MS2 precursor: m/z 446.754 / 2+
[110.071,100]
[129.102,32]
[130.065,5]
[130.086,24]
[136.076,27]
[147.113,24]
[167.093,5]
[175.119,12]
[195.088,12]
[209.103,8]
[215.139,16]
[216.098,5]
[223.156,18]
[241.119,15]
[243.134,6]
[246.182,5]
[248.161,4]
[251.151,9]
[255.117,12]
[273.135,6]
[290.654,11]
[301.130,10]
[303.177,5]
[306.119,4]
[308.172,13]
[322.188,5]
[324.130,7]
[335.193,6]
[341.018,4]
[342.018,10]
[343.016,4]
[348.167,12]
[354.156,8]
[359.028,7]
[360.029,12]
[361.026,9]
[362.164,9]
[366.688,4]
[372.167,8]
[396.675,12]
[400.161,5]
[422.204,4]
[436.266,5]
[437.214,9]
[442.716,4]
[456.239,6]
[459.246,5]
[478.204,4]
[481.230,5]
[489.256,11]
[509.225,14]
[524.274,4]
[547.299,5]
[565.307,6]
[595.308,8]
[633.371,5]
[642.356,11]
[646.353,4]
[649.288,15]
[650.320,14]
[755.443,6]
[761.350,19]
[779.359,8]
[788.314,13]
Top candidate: HIAHVSTK
Estimated confidence: 99%
Modified residues: none
Calculated mass: 891.4926 Da
Explained intensity: 37%
Protein match: Dihydroorotase (pyrC, A0A857DKP7)
Organism: Dehalobacter restrictus
Observed mass: 891.493 Da
Residues the ladder does not order: none
Fragment ions:
[110.071,100] immonium H
[129.102,32] y1-H2O
[130.065,5] ?
[130.086,24] y1-NH3
[136.076,27] ?
[147.113,24] y1
[167.093,5] ?
[175.119,12] ?
[195.088,12] ?
[209.103,8] ?
[215.139,16] ?
[216.098,5] ?
[223.156,18] a2
[241.119,15] ?
[243.134,6] ?
[246.182,5] ?
[248.161,4] y2
[251.151,9] b2
[255.117,12] ?
[273.135,6] ?
[290.654,11] ?
[301.130,10] ?
[303.177,5] ?
[306.119,4] ?
[308.172,13] int(AHV)
[322.188,5] b3
[324.130,7] ?
[335.193,6] y3
[341.018,4] ?
[342.018,10] ?
[343.016,4] ?
[348.167,12] ?
[354.156,8] ?
[359.028,7] ?
[360.029,12] ?
[361.026,9] ?
[362.164,9] ?
[366.688,4] ?
[372.167,8] ?
[396.675,12] ?
[400.161,5] ?
[422.204,4] ?
[436.266,5] ?
[437.214,9] ?
[442.716,4] ?
[456.239,6] ?
[459.246,5] b4
[478.204,4] ?
[481.230,5] ?
[489.256,11] ?
[509.225,14] ?
[524.274,4] ?
[547.299,5] ?
[565.307,6] ?
[595.308,8] ?
[633.371,5] ?
[642.356,11] y6
[646.353,4] ?
[649.288,15] ?
[650.320,14] ?
[755.443,6] y7
[761.350,19] ?
[779.359,8] ?
[788.314,13] ?

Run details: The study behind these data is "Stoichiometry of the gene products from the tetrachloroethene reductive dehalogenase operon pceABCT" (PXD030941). In terms of species, the sample is from Dehalobacter restrictus. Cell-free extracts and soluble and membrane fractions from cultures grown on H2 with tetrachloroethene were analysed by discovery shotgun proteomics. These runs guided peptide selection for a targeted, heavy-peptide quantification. Proteins were cut into peptides with trypsin. The instrument in this experiment was Orbitrap Exploris 480; ions were fragmented by HCD.